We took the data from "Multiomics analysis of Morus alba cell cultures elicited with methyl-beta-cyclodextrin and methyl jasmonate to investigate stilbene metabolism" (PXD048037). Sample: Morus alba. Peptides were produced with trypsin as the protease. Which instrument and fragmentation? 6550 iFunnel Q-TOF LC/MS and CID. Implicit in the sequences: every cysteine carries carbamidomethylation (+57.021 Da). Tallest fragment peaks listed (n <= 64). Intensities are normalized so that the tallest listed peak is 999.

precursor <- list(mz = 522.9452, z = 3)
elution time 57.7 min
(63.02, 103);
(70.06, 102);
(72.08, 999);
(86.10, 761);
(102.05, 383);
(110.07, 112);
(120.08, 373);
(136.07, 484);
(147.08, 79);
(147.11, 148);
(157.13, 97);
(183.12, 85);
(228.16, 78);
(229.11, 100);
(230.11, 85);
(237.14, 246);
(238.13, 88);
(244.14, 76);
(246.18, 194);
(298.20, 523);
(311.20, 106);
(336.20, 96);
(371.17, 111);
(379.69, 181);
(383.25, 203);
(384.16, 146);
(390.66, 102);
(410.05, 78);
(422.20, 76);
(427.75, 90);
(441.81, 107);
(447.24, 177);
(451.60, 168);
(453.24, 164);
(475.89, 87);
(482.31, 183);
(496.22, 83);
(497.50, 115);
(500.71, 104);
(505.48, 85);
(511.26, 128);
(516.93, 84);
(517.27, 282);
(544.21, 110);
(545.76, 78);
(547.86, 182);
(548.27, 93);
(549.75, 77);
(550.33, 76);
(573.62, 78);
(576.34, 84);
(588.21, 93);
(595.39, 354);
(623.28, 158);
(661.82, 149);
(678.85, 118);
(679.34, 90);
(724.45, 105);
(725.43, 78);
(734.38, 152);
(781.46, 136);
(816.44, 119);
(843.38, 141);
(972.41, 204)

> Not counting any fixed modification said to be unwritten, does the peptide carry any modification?
Reportable modification: yes; cyclisation to pyroglutamate on the N-terminus.

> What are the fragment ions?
[(147.11, "y1"), (246.18, "y2"), (383.25, "y3"), (482.31, "y4"), (595.39, "y5"), (298.20, "y5²⁺"), (724.45, "y6"), (781.46, "y7"), (678.85, "y11²⁺"), (623.28, "b5"), (843.38, "b7"), (422.20, "b7²⁺"), (972.41, "b8"), (516.93, "p-H2O³⁺"), (517.27, "p-NH3³⁺"), (336.20, "int. VHV"), (72.08, "immonium V"), (86.10, "immonium L/I"), (110.07, "immonium H"), (120.08, "immonium F"), (136.07, "immonium Y")]

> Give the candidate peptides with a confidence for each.
- [-17.0265]-QVFHQYGELVHVK (prob. 90%)